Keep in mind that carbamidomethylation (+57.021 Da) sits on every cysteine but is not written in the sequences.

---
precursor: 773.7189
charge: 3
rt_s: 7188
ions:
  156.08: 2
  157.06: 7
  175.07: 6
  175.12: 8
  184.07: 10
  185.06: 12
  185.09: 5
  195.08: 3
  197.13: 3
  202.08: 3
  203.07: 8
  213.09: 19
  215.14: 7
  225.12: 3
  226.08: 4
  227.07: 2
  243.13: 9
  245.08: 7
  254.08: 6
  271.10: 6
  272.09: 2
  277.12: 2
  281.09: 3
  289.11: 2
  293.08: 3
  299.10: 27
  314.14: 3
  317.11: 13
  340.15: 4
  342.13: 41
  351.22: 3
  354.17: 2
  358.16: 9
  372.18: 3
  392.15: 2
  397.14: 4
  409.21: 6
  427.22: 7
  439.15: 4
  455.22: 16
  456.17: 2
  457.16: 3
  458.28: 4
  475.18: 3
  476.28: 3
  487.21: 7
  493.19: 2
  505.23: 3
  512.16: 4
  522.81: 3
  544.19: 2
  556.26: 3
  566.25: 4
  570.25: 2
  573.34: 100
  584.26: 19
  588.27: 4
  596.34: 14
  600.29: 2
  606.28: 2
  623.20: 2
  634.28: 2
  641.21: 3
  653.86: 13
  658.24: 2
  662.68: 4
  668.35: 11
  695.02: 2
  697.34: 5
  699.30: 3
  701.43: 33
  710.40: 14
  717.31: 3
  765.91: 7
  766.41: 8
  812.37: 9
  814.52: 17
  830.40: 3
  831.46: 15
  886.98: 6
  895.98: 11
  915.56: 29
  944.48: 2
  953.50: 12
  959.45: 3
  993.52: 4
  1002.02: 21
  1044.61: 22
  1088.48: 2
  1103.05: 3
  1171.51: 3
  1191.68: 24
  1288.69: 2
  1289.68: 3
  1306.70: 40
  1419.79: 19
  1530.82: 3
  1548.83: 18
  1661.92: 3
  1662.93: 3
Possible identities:
1. NSN[Deamidated]PDEIEIDFETLKPSTLR [90%]
2. N[Deamidated]SNPDEIEIDFETLKPSTLR [5%]
Positional isomers that this scan does not fully resolve.
Modified residues: deamidation on N3
Formula: C100H159N25O38
Backbone bonds with an ion: 17 of 19
Source protein: Bromodomain-containing protein 4 (BRD4, O60885)
Residues: 646-665
Species: Homo sapiens
Neutral mass: 2318.135 Da
Residues the ladder does not order: S17-L19
Ion assignments (first sequence):
175.12  y1 +R
476.28  y4 +STL
573.34  y5 +P
701.43  y6 +K
351.22  y6^2+
814.52  y7 +L
915.56  y8 +T
458.28  y8^2+
1044.61  y9 +E
522.81  y9^2+
1191.68  y10 +F
596.34  y10^2+
1306.70  y11 +D
653.86  y11^2+
1419.79  y12 +I
710.40  y12^2+
1548.83  y13 +E
1661.92  y14 +I
831.46  y14^2+
895.98  y15^2+ +E
953.50  y16^2+ +D
1002.02  y17^2+ +P
668.35  y17^3+
1103.05  y19^2+ +SN[Deamidated]
202.08  b2 +NS
317.11  b3 +N[Deamidated]
658.24  b6 +PDE
1288.69  y11-H2O
1289.68  y11-NH3
1530.82  y13-H2O
765.91  y13-H2O^2+
886.98  y15-H2O^2+
944.48  y16-H2O^2+
993.52  y17-NH3^2+
184.07  b2-H2O
185.06  b2-NH3
299.10  b3-H2O
397.14  b4-NH3
512.16  b5-NH3
641.21  b6-NH3
289.11  a3
175.07  internal-SN[Deamidated]-CO
185.09  internal-PS
197.13  internal-TL-H2O
203.07  internal-SN[Deamidated]
213.09  internal-N[Deamidated]P
215.14  internal-TL
225.12  internal-EI-H2O
227.07  internal-DE-H2O
243.13  internal-EI
245.08  internal-DE
277.12  internal-FE
340.15  internal-DEI-H2O
342.13  internal-PDE
354.17  internal-EIE-H2O
358.16  internal-DEI
372.18  internal-EIE
392.15  internal-DFE
455.22  internal-PDEI
493.19  internal-DFET
505.23  internal-EIDF
584.26  internal-PDEIE
697.34  internal-PDEIEI
766.41  y13-H2O^2+ isotope
1662.93  y14 isotope

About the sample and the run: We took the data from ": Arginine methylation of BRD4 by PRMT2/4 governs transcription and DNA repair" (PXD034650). Species sampled: Homo sapiens. Sample details: strain: HEK293T; material: Myc-BRD4 immunoprecipitate gel band; genotype: overexpression of Myc-BRD4. Proteolytic enzyme: trypsin. Note that the data were acquired on Orbitrap Fusion Lumos with HCD fragmentation.